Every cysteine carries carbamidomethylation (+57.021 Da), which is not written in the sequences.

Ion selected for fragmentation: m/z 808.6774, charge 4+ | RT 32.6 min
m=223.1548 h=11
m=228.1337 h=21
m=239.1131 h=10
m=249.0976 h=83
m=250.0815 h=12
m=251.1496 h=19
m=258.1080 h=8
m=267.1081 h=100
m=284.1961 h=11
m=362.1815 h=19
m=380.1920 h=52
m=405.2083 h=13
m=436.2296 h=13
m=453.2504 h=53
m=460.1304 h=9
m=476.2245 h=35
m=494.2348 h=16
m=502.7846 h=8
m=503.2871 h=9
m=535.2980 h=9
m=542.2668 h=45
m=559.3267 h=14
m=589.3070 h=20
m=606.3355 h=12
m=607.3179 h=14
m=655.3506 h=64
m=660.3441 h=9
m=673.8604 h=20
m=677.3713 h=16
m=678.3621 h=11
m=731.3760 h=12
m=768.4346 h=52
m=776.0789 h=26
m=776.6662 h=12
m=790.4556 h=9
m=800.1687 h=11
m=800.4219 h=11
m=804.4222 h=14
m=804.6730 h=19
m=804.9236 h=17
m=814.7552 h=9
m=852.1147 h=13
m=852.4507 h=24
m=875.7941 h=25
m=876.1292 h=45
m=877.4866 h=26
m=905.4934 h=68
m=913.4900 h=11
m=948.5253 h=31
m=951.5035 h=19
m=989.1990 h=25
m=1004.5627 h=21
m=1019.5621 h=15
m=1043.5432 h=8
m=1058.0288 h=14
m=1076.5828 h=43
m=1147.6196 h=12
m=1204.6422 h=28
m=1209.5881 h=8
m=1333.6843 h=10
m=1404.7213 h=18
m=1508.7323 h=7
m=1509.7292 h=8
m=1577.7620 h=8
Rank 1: EHLNLALDGRPNIVIDDGGDLVHLLHTER
Certainty: near certain
Theoretical neutral mass: 3230.6796 Da
Bonds covered: 16 of 28
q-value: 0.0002
From protein: Adenosylhomocysteinase (ahcY, A3DEQ3)
Location: 108-136
Taxon: Acetivibrio thermocellus
Residues whose order the peaks leave open: E1-H2, L7-D8, G9-N12, I13-D16, G18-D20, T27-R29
Annotation: internal HL-CO = 223.15 | internal LN = 228.13 | a2 = 239.11 | b2-H2O = 249.10 | internal HL = 251.15 | b2 = 267.11 | b3-H2O = 362.18 | b3 = 380.19 | y3 = 405.21 | y7(2+) = 453.25 | b4-H2O = 476.22 | b4 = 494.23 | y8(2+) = 502.78 | y8(2+) M+1 = 503.29 | y4 = 542.27 | y9(2+) = 559.33 | b5-H2O = 589.31 | b5 = 607.32 | y5 = 655.35 | b6-H2O = 660.34 | y12(2+) = 673.86 | b6 = 678.36 | y13(2+) = 731.38 | y6 = 768.43 | y21(3+) = 776.08 | parent-NH3(4+) = 804.42 | parent-NH3(4+) M+1 = 804.67 | parent-NH3(4+) M+2 = 804.92 | y23(3+) = 852.11 | y23(3+) M+1 = 852.45 | y24(3+) = 875.79 | y24(3+) M+1 = 876.13 | y7 = 905.49 | y25(3+) = 913.49 | y17(2+) = 951.50 | y27(3+) = 989.20 | y8 = 1004.56 | b20(2+) = 1058.03

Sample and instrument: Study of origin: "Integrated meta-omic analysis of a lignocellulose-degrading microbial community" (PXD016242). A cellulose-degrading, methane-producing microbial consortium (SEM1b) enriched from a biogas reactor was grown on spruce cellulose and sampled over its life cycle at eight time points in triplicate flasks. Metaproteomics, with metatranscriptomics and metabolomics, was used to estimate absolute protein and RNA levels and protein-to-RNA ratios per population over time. Experimental condition: organism: SEM1b microbial consortium (Ruminiclostridium thermocellum, Coprothermobacter proteolyticus, Methanothermobacter thermautotrophicus and others); material: cells from culture; medium: spruce cellulose medium; time: 18 h. The sample was digested using trypsin. Note that the data were acquired on Q Exactive with HCD fragmentation.